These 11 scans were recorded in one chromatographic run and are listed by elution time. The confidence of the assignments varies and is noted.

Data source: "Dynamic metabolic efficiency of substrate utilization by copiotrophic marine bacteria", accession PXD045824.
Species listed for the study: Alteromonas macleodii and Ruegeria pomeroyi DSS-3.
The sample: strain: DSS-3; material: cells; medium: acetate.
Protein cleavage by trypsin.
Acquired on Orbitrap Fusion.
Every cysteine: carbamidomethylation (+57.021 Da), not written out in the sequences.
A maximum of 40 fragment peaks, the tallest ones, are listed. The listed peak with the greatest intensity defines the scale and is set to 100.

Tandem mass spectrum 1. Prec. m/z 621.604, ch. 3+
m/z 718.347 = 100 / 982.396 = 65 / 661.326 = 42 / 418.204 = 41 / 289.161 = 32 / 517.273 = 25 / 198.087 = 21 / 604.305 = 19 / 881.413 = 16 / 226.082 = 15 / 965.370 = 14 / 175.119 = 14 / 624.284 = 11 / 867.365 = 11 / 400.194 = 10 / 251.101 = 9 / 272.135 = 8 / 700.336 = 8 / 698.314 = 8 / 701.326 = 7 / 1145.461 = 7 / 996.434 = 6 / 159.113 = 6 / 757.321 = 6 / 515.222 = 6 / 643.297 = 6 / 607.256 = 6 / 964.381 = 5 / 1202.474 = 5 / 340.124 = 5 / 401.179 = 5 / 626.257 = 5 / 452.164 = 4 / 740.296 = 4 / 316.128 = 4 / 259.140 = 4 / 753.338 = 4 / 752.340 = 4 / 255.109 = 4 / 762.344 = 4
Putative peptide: D[-18.0106]GANQRQDDYGGSVENR
Chance of being right: 85%
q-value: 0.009 | Neutral mass: 1861.790 Da | Stretches of unproven order: D1-A3
Peak labels: y1 at 175.119; a3 at 198.087; b3 at 226.082; y4++ at 259.140; y2-NH3 at 272.135; y2 at 289.161; b4 at 340.124; y3-H2O at 400.194; y3-NH3 at 401.179; y3 at 418.204; internal-RQDD at 515.222; y4 at 517.273; y5 at 604.305; b6-NH3 at 607.256; b6 at 624.284; y6 at 661.326; y12++ at 698.314; y7-H2O at 700.336; y7-NH3 at 701.326; y7 at 718.347; b7 at 752.340; y13-H2O++ at 753.338; y13++ at 762.344; b8 at 867.365; y8 at 881.413; b9-H2O at 964.381; b9-NH3 at 965.370; b9 at 982.396; y9 at 996.434; b10 at 1145.461; b11 at 1202.474

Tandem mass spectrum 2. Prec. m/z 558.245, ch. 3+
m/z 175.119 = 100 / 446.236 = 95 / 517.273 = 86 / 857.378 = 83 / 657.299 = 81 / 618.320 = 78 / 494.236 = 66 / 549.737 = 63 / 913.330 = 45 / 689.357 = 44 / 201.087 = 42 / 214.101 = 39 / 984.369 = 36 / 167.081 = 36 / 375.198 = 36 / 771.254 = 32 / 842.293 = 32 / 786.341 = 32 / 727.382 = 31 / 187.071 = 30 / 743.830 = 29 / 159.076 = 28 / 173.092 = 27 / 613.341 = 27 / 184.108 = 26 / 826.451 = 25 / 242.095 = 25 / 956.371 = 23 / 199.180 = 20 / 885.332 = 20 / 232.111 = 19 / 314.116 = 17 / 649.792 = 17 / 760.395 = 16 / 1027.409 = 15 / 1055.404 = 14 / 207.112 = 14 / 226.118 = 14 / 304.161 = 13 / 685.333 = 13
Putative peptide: ADSTCVDAAAATAAAER with a sodium ion in place of a proton (+21.982 Da); the site is not settled
Chance of being right: 90%
Neutral mass: 1671.713 Da
Peak labels: a2 at 159.076; internal-AT at 173.092; y1 at 175.119; b2 at 187.071; internal-AE at 201.087; y2 at 304.161; y3 at 375.198; y4 at 446.236; y5 at 517.273; y6 at 618.320; y13++ at 649.792; y7 at 689.357; y15++ at 743.830; y8 at 760.395; b7 at 771.254; b8 at 842.293; a9 at 885.332; b9 at 913.330; a10 at 956.371; b10 at 984.369; a11 at 1027.409; b11 at 1055.404

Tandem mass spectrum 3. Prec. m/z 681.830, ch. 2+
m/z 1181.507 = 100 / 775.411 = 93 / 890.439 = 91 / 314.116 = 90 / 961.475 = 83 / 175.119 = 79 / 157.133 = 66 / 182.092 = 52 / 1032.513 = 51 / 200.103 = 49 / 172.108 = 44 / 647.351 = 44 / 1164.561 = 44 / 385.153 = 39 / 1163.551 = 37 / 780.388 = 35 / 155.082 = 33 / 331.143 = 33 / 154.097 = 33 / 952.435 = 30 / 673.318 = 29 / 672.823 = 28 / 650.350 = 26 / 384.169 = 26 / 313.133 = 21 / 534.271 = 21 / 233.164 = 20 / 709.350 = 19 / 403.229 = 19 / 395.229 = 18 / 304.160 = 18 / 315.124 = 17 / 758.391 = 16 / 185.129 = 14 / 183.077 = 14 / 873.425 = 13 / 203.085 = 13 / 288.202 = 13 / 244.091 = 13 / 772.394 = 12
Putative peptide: QAMAAN[+0.9840]QLMVER
Chance of being right: 99%
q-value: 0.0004 | Neutral mass: 1361.645 Da | Stretches of unproven order: Q1-A2
Peak labels: a2 at 172.108; y1 at 175.119; b2-H2O at 182.092; b2-NH3 at 183.077; b2 at 200.103; internal-AM at 203.085; internal-N[+0.9840]Q at 244.091; y2 at 304.160; b3-H2O at 313.133; b3-NH3 at 314.116; b3 at 331.143; b4-H2O at 384.169; b4-NH3 at 385.153; y3 at 403.229; y4 at 534.271; y5 at 647.351; prec-H2O++ at 672.823; prec-NH3++ at 673.318; y6-NH3 at 758.391; y6 at 775.411; y7 at 890.439; y8 at 961.475; y9 at 1032.513; y10 at 1163.551; y10 isotope at 1164.561

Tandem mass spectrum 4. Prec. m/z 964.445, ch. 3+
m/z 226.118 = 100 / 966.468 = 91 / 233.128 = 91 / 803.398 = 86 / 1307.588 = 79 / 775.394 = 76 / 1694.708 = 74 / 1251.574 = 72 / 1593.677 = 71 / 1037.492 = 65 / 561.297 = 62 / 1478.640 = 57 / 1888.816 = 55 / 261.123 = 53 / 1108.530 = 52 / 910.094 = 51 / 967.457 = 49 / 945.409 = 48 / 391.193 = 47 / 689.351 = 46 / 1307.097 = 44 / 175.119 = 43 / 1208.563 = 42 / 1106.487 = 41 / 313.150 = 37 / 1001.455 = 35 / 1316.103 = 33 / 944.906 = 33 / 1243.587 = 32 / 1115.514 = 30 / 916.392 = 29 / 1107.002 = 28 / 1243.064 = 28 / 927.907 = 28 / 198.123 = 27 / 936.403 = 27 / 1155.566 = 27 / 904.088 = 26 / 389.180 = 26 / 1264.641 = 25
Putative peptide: no reliable match
Neutral mass: 2890.313 Da

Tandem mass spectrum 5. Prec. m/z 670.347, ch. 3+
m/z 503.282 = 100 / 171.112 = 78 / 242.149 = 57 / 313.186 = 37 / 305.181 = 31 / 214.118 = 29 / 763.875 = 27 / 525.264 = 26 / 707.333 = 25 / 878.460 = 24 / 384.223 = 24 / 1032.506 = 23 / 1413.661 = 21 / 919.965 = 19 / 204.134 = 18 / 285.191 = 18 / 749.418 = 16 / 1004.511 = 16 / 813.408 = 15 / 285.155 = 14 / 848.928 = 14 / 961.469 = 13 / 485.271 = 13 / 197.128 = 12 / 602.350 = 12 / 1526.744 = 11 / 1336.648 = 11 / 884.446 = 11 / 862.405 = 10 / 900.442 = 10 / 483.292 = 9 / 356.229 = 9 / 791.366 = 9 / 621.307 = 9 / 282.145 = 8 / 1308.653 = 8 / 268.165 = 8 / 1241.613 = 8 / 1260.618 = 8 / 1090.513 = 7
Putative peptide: no peptide assigned
Neutral mass: 2008.019 Da

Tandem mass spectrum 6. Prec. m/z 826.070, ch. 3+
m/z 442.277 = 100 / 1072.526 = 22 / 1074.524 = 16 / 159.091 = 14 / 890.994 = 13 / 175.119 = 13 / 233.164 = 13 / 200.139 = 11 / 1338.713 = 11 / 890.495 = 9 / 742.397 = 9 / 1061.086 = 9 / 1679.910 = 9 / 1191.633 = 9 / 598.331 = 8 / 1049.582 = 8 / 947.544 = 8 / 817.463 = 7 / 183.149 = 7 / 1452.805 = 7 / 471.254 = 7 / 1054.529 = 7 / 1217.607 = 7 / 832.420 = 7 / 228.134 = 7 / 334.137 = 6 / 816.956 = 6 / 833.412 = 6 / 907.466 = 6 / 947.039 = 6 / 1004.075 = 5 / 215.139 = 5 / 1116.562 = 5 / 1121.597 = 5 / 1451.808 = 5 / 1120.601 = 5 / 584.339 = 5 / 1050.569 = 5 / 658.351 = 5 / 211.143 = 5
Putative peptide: RAEAGLPPDFYWPLAEETEQR via the M+1 peak
Chance of being right: 90%
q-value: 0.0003 | Neutral mass: 2475.188 Da (M+1 peak) | Stretches of unproven order: R1-L6, P7-D9, P13-Q20
Peak labels: imm. W at 159.091; y1 at 175.119; b6 at 598.331; b9 at 907.466; b10 at 1054.529; y9 at 1072.526; b11 at 1217.607

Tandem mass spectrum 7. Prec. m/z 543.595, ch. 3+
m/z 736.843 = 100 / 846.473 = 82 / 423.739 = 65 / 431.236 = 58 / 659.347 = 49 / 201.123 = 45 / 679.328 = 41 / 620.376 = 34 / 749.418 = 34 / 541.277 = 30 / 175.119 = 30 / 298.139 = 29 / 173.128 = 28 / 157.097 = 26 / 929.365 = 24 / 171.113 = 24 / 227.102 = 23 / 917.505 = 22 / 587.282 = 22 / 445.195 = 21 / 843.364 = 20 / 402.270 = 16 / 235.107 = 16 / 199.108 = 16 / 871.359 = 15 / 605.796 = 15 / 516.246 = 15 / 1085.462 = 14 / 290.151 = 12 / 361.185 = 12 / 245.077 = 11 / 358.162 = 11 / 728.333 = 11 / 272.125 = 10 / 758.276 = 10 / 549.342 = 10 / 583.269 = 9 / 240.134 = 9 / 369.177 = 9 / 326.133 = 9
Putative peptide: GVDFEGMLVDLGQAR with a sodium ion in place of a proton (+21.982 Da); the site is not settled
Chance of being right: 90%
Neutral mass: 1627.763 Da
Peak labels: b2 at 157.097; y1 at 175.119; b3 at 272.125; y4 at 431.236; y11++ at 605.796; y6 at 659.347; y12++ at 679.328; y13-NH3++ at 728.333; y13++ at 736.843; b7 at 758.276; a8 at 843.364; b8 at 871.359; b10 at 1085.462

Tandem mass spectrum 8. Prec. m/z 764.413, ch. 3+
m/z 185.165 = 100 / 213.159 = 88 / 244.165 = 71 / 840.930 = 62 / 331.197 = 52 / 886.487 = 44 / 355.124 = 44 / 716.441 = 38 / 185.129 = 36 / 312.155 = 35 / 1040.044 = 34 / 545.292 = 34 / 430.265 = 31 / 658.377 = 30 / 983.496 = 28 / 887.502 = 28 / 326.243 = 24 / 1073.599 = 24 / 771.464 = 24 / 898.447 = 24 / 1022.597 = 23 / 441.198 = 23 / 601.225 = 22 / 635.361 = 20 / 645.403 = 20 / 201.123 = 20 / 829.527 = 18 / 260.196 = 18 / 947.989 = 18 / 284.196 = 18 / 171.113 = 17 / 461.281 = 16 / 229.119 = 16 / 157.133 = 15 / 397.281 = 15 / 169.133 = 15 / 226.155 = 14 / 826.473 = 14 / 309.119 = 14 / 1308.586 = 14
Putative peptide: LVIAVDPMLATGNSSAAAVDLLK + a sodium ion in place of a proton (+21.982 Da) (site open)
Chance of being right: 40%
Neutral mass: 2290.217 Da
Peak labels: a2 at 185.165; b2 at 213.159; y2 at 260.196; internal-VIA at 284.196; b3 at 326.243; b4 at 397.281; y18++ at 898.447; y19++ at 947.989; y20++ at 983.496; y21++ at 1040.044

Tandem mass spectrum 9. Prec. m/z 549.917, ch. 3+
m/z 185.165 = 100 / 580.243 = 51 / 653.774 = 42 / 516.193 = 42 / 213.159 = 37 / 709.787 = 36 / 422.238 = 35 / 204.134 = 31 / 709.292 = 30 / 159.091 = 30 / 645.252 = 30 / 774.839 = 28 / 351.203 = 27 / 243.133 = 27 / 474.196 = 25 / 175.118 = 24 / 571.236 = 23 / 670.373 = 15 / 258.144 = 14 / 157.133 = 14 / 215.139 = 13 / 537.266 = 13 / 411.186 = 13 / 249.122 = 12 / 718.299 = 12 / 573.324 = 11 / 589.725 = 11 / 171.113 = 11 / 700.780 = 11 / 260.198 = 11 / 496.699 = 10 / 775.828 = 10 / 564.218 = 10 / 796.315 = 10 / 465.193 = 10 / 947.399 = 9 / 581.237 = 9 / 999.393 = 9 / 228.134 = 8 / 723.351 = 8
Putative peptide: unknown
Neutral mass: 1646.729 Da

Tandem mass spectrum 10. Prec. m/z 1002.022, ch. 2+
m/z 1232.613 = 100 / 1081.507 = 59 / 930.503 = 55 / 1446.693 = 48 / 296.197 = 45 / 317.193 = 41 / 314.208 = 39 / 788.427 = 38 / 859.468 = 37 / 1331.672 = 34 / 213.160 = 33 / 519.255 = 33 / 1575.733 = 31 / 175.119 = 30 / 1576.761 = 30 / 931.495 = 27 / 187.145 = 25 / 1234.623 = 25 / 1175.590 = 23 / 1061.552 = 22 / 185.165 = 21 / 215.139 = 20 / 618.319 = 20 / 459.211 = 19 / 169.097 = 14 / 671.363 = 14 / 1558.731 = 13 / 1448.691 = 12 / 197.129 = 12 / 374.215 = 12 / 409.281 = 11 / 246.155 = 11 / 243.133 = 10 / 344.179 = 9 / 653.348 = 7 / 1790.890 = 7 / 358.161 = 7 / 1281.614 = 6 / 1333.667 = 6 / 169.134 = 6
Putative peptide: LVTIEDVGNMAAGLVSDAAR via the M+1 peak
Chance of being right: 99%
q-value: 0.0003 | Neutral mass: 2002.029 Da (M+1 peak) | Stretches of unproven order: L1-V2, G13-L14, S16-D17
Peak labels: y1 at 175.119; a2 at 185.165; internal-TI-CO at 187.145; internal-TI-H2O at 197.129; b2 at 213.160; internal-TI at 215.139; internal-IE at 243.133; y2 at 246.155; b3-H2O at 296.197; b3 at 314.208; y3 at 317.193; internal-IED at 358.161; b4-H2O at 409.281; internal-TIED at 459.211; y5 at 519.255; y6 at 618.319; b6-H2O at 653.348; b6 at 671.363; y8 at 788.427; y9 at 859.468; y10 at 930.503; y11 at 1061.552; y12 at 1175.590; y13 at 1232.613; y14 at 1331.672; y15 at 1446.693; y16-NH3 at 1558.731; y16 at 1575.733

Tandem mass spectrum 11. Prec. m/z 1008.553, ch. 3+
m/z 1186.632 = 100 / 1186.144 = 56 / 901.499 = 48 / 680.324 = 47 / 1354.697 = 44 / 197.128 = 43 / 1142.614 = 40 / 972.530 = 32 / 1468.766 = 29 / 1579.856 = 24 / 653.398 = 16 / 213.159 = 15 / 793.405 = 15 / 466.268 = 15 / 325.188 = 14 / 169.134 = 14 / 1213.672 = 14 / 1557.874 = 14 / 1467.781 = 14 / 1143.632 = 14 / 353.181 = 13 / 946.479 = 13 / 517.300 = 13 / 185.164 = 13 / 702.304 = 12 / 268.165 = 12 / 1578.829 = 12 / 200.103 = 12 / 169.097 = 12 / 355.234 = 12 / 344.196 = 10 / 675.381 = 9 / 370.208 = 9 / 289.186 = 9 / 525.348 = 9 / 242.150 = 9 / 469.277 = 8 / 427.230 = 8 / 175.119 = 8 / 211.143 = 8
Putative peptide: LVAQAGLPPDALADIPVFAGLAGVIDEVAAK with a sodium ion in place of a proton (+21.982 Da); the site is not settled
Chance of being right: 40%
Neutral mass: 3022.637 Da
Peak labels: a2 at 185.164; b2 at 213.159; internal-AGL at 242.150; internal-GLP at 268.165; y3 at 289.186; internal-PVF at 344.196; internal-VAQA at 370.208; b5-NH3 at 466.268; y5 at 517.300; b7 at 653.398; y9 at 901.499; y10 at 972.530; y24++ at 1186.144; y13 at 1213.672; b14 at 1354.697; b15 at 1467.781